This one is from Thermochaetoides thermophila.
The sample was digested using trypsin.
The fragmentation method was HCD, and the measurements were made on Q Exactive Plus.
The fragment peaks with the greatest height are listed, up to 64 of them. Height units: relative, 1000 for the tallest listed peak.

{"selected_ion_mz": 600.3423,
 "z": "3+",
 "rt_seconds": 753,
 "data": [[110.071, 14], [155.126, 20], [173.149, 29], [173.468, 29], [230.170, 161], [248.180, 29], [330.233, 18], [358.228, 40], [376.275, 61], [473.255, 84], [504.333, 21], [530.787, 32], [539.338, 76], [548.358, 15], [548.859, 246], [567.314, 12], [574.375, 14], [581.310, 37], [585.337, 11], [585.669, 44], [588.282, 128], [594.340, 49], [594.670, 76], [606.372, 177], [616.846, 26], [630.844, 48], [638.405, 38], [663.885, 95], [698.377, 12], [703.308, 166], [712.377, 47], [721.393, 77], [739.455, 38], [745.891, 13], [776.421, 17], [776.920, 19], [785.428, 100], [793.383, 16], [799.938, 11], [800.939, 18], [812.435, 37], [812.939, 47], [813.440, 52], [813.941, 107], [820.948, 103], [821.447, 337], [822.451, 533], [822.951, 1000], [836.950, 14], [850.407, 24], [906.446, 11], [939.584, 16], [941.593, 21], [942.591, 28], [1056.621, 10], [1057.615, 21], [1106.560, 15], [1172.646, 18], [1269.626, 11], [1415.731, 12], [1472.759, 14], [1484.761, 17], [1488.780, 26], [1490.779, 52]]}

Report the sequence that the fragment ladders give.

The precursor, m/z 600.3423 with charge state 3+, has neutral mass 1798.005 Da.

From a start of water plus a proton (19.018), the y ions read from the C-terminal end:
y1 376.275: +357.257 = K(+229.16)
y2 539.338: +163.063 = Y
y3 638.405: +99.067 = V
y4 739.455: +101.050 = T
Final y -> MH+: 1059.56 = unidentified residues

b ladder, read from the N-terminal end, beginning with a proton (1.007):
b1 358.228: +357.221 = Q with the terminal +229.16
b2 473.255: +115.027 = D
b3 588.282: +115.027 = D
b4 703.308: +115.026 = D

Between the cleavages of b 703.308 and y 739.455, by the precursor mass: 357.26 = K(+229.16)

We match the spectrum to (tmt)-QDDDK(tmt)TVYK(tmt), calculated mass 1798.008 Da.

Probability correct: 0.99
Fragment assignments: 376.28 [y1 +K(tmt)], 539.34 [y2 +Y], 638.41 [y3 +V], 739.46 [y4 +T], 548.86 [y5²⁺ +K(tmt)], 606.37 [y6²⁺ +D], 663.89 [y7²⁺ +D], 721.39 [y8²⁺ +D], 358.23 [b1 +(tmt)-Q], 473.26 [b2 +D], 588.28 [b3 +D], 703.31 [b4 +D], 530.79 [b5²⁺ +K(tmt)], 581.31 [b6²⁺ +T], 630.84 [b7²⁺ +V], 712.38 [b8²⁺ +Y], 330.23 [a1], 594.34 [precursor-H2O³⁺], 594.67 [precursor-NH3³⁺], 230.17 [intact tag]